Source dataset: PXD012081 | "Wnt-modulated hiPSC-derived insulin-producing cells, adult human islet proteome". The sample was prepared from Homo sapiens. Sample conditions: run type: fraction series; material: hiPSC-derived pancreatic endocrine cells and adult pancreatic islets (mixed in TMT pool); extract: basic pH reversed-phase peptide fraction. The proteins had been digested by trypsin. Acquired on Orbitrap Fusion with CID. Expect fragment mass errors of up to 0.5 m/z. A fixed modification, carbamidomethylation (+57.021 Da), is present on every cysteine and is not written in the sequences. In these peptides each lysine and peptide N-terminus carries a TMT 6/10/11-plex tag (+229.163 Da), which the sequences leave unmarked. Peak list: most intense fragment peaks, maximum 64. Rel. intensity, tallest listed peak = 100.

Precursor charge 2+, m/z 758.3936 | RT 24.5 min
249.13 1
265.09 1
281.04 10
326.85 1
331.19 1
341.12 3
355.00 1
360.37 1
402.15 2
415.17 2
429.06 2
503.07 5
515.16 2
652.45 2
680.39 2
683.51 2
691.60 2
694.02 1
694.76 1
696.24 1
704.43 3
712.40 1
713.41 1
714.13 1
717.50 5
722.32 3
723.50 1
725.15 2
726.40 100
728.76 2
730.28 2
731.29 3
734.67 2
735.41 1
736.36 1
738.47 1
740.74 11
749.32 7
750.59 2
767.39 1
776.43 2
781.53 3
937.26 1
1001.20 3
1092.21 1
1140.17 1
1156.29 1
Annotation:
mz,ion
1001.20,y8
652.45,b4
781.53,b5
749.32,precursor-H2O++
Peptide call: TAIHEVM[+15.9949]EQGR
ID confidence: very likely, 90%
Calculated monoisotopic mass: 1514.7714 Da | Precursor mass error: +0.8 ppm | Explained intensity: 7% | Backbone bonds with an ion: 3 of 10 | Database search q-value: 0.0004 | Protein match: DNA replication licensing factor MCM3 (MCM3, P25205) | Taxon: Homo sapiens